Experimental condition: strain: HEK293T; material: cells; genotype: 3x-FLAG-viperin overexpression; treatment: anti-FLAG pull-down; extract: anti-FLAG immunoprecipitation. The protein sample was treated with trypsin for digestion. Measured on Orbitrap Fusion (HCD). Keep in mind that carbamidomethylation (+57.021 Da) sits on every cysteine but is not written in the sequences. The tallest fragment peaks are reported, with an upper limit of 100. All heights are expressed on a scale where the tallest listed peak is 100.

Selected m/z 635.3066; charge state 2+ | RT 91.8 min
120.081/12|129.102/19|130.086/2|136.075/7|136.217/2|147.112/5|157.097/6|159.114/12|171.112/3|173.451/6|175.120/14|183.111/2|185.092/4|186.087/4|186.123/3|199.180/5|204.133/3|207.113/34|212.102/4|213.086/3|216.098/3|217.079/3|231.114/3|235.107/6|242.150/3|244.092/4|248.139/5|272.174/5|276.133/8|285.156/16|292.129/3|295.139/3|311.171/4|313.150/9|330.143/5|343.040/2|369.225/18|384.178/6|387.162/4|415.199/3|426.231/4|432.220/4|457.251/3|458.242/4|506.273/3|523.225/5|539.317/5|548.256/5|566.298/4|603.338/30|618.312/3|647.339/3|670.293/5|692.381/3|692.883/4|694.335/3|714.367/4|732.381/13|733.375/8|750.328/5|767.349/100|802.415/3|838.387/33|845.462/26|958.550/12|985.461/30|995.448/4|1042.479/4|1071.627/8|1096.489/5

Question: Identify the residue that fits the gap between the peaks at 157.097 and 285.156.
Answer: Gap: 128.059 | Match: glutamine (Q) | Residue mass: 128.059

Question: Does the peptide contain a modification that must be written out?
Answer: The answer is no.

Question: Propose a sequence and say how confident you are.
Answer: GVQFAPFSTCR [near certain]

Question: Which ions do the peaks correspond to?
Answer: 175.120 (y1 +R); 523.225 (y4 +STC); 670.293 (y5 +F); 767.349 (y6 +P); 384.178 (y6++); 838.387 (y7 +A); 985.461 (y8 +F); 157.097 (b2 +GV); 285.156 (b3 +Q); 432.220 (b4 +F); 750.328 (y6-NH3); 1096.489 (y9-NH3); 548.256 (y9-H2O++); 415.199 (b4-NH3); 129.102 (a2); 248.139 (int. QF-CO); 276.133 (int. QF); 120.081 (imm F)
Looks chimeric with: SFGQTPSQLLIEPHPPR (3+, m/z 635.34): 235.107 (b2); 272.174 (y2); 292.129 (b3); 369.225 (y3); 603.338 (y5); 732.381 (y6); 845.462 (y7); 958.550 (y8); 1071.627 (y9)